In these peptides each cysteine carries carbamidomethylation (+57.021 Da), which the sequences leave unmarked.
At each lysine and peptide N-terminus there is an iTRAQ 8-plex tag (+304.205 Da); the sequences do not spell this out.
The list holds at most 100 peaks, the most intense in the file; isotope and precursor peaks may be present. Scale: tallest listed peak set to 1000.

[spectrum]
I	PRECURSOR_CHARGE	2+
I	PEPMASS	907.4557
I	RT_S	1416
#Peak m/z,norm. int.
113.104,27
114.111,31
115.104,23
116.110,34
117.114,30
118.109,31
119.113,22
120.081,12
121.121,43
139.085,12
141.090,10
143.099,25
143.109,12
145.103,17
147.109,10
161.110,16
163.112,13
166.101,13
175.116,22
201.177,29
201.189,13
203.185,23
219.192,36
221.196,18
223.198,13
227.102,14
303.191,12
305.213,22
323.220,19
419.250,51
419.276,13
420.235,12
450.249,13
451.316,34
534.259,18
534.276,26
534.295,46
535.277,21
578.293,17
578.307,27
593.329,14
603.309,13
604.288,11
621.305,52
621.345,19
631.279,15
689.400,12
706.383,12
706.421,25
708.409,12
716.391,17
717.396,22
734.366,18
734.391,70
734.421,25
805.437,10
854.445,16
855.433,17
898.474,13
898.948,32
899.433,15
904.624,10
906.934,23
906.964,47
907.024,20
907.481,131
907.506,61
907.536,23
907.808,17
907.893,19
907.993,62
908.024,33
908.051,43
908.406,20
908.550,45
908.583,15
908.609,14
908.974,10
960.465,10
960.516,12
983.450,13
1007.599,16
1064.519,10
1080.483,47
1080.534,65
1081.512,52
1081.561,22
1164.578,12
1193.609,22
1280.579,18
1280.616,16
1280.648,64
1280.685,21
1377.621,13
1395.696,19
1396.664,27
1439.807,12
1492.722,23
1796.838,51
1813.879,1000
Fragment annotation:
y(1) +R 175.12
y(3) +FQ 450.25
y(4) +Q 578.31
y(7) +EFE 983.45
y(8) +P 1080.48
y(9) +I 1193.61
y(10) +S 1280.62
b(1) +N 419.25
b(2) +D 534.28
b(3) +S 621.31
b(4) +I 734.39
y(11)-18 1377.62
b(3)-18 603.31
b(3)-17 604.29
b(4)-18 716.39
a(3) 593.33
p-17(2+) 898.95
p 1813.88
reporter 113.10
reporter 114.11
reporter 115.10
reporter 116.11
reporter 117.11
reporter 118.11
reporter 119.11
reporter 121.12
Candidate: NDSIPEFEQFQR
Reliability: confident, 99%
Calculated mass: 1812.8949 Da; Error: +1.1 ppm; Matched intensity: 49%; Cleavages seen: 8 of 11; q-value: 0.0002; Precursor neutral mass: 1812.897 Da

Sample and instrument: Organism(s): Arachis hypogaea. Sample conditions: run type: fraction series; material: shell; extract: high-pH reversed-phase peptide fraction; itraq channels: mixed treatment conditions. The proteins underwent trypsin digestion. Measured on TripleTOF 5600.